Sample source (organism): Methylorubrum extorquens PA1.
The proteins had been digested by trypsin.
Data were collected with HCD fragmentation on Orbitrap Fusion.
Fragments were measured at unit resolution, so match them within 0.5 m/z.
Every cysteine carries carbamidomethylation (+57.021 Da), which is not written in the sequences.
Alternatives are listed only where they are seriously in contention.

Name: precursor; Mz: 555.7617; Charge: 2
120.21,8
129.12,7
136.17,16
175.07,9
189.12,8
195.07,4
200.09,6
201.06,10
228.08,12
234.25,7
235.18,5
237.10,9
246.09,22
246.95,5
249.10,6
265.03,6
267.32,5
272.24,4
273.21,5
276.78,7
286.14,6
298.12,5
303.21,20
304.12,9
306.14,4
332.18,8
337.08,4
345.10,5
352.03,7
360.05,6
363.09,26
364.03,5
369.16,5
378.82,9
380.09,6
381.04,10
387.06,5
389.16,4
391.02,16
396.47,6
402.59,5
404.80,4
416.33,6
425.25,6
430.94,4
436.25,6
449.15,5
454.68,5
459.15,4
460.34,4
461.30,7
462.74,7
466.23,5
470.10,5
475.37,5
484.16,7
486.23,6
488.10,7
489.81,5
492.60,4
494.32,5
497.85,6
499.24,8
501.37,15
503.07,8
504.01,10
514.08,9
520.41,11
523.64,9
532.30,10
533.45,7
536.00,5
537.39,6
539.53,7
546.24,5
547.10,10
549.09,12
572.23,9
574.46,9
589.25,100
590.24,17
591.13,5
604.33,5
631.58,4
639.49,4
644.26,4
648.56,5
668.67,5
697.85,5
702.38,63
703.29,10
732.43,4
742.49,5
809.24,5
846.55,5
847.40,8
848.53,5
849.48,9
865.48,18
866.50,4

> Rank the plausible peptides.
SGTYLGNDGAR (99%)

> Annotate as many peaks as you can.
136.17 [Y immonium]; 175.07 [y1]; 228.08 [b3-18]; 246.09 [b3 or y2]; 303.21 [y3]; 532.30 [y5]; 572.23 [y6-17]; 589.25 [y6]; 590.24 [y6 13C]; 702.38 [y7]; 703.29 [y7 13C]; 865.48 [y8]; 866.50 [y8 13C]

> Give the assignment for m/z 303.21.
At m/z 303.21: y3, corresponding to the last 3 residues (GAR), charge 1+.

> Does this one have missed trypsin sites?
Missed sites: 0.

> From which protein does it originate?
Lectin-like protein BA14k (KEC54_14135, A0AAX3WA32), residues 125 to 135 (not unique: other genes encoding it, 2).

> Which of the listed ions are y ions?
y1, y3, y5, y6, y7 and y8.